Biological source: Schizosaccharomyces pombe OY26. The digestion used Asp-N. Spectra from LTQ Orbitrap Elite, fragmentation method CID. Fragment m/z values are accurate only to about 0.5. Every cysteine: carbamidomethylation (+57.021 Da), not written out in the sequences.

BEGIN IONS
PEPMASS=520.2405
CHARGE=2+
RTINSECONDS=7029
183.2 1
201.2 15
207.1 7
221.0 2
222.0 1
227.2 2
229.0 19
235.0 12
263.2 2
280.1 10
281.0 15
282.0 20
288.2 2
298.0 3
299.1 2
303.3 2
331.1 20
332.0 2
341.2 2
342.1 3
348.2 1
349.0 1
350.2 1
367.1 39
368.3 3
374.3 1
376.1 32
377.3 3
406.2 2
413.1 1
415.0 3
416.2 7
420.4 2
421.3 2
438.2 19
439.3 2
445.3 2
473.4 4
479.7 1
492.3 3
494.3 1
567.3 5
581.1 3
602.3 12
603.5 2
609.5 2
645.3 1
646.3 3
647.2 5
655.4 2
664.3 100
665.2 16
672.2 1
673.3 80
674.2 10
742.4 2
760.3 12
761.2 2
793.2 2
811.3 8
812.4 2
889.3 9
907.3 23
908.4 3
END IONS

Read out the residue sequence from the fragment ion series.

Precursor (2+) at m/z 520.2405: neutral mass 1038.466 Da.

y ladder from the C-terminus, baseline water + proton = 19.018:
y2 280.1: +261.1 = a gap that may be C(+57.02) + T, or F + N, or M(+15.99) + N (this step gives no order)
y3 367.1: +87.0 = S
y4 438.2: +71.1 = A
y5 567.3: +129.1 = E
y6 664.3: +97.0 = P
y7 811.3: +147.0 = F
Subtracting the last y ion from MH+: 228.2 = a gap that may be D + L/I, or E + V, or M + P, or N + N (this step gives no order)

b series read N-terminus first; origin at a proton (1.007):
b2 229.0: +228.0 = a gap that may be D + L/I, or E + V, or M + P, or N + N (this step gives no order)
b3 376.1: +147.1 = F
b5 602.3: +226.2 = a gap that may be E + P, or L/I + L/I (this step gives no order)
b6 673.3: +71.0 = A
b7 760.3: +87.0 = S
b8 907.3: +147.0 = F
Delta (MH+ - H2O - last b): 114.2 = N

These singly charged ions give only part of the sequence: [gap 228.0]FPEASFN.

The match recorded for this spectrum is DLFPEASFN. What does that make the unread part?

228.0: DL, 228.111 by calculation
The whole peptide comes to 1038.466 Da, against 1038.466 measured.

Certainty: confident
Interpreted peaks: y2 = 280.1 | y3 = 367.1 | y4 = 438.2 | y5 = 567.3 | y6 = 664.3 | y7 = 811.3 | b2 = 229.0 | b3 = 376.1 | b5 = 602.3 | b6 = 673.3 | b7 = 760.3 | b8 = 907.3 | y6-H2O = 646.3 | y6-NH3 = 647.2 | b7-H2O = 742.4 | b8-H2O = 889.3 | a2 = 201.2 | y3 iso1 = 368.3 | b3 iso1 = 377.3 | y4 iso1 = 439.3 | y6 iso1 = 665.2 | b6 iso1 = 674.2 | b7 iso1 = 761.2 | y7 iso1 = 812.4 | b8 iso1 = 908.4